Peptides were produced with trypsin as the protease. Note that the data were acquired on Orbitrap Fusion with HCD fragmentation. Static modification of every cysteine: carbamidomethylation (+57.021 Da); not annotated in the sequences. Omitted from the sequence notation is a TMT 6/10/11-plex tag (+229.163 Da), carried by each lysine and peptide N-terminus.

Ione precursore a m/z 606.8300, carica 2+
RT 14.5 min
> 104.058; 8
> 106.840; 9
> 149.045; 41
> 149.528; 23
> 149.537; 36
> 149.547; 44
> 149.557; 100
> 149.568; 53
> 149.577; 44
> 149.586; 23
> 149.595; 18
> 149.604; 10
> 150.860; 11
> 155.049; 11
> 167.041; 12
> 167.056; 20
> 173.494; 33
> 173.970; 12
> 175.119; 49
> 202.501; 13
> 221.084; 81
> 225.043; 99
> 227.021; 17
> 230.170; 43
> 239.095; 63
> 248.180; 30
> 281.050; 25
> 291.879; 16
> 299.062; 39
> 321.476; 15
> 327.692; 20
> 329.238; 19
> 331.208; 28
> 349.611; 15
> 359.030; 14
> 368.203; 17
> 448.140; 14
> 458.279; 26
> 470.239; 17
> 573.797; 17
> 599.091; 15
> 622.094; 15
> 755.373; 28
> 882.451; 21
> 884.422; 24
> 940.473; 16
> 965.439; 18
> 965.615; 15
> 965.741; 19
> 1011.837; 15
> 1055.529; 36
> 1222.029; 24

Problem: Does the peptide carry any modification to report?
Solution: No, nothing to report.

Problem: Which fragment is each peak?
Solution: y_1 (175.119), y_3 (331.208), y_7 (755.373), y_8 (884.422), b_1 (329.238), b_2 (458.279), b_6 (882.451), b_7++ (470.239), b_5-H2O++ (368.203), intact tag (230.170)

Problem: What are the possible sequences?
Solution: VEHSAEGVR
Match confidence: 0.99

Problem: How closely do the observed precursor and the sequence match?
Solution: -0.6 ppm, based on a calculated m/z of 606.8303.

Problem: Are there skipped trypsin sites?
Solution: Missed cleavages: none.